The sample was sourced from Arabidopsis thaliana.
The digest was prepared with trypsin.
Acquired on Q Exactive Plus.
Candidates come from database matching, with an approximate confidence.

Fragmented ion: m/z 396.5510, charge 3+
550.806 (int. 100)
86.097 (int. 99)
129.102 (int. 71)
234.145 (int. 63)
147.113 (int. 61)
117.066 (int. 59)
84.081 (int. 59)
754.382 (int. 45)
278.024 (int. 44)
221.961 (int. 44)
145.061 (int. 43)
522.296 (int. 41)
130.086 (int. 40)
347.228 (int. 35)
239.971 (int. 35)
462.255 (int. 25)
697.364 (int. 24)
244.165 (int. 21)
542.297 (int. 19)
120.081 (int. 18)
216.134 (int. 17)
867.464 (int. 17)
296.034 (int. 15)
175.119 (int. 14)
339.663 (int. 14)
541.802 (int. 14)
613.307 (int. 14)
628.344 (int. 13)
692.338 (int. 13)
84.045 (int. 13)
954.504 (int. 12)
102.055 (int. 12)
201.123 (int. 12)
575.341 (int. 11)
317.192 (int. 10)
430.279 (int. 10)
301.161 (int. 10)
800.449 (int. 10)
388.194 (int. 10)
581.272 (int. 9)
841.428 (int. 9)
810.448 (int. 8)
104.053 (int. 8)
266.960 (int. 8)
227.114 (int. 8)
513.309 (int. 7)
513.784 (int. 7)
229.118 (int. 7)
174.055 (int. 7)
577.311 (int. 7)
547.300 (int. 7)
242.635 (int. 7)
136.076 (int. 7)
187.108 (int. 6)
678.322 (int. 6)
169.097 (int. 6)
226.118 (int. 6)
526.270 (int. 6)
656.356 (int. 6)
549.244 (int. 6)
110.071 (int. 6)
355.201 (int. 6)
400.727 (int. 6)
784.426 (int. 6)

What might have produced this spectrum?
SGSRPQLDLSK
Reliability: 99%

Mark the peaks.
y10++: 550.806
L/I immonium: 86.097
y1-H2O: 129.102
y2: 234.145
y1: 147.113
a2: 117.066
K-NH3 immonium: 84.081
b2: 145.061
y9++: 522.296
y1-NH3: 130.086
y3: 347.228
y4: 462.255
y10-NH3++: 542.297
y2-H2O: 216.134
y10-H2O++: 541.802
b6: 613.307
Q-NH3 immonium: 84.045
b9: 954.504
LS internal: 201.123
y5: 575.341
GSR internal: 301.161
y7: 800.449
b4: 388.194
y9-NH3++: 513.784
LD internal: 229.118
PQ internal: 226.118
y7++: 400.727

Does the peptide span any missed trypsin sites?
None.

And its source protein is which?
Pantothenate kinase 2 (PANK2, Q8L5Y9), residues 44 to 54; the same sequence is also encoded elsewhere (other genes: 1).

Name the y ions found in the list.
y1, y2, y3, y4, y5, y7, y9 and y10.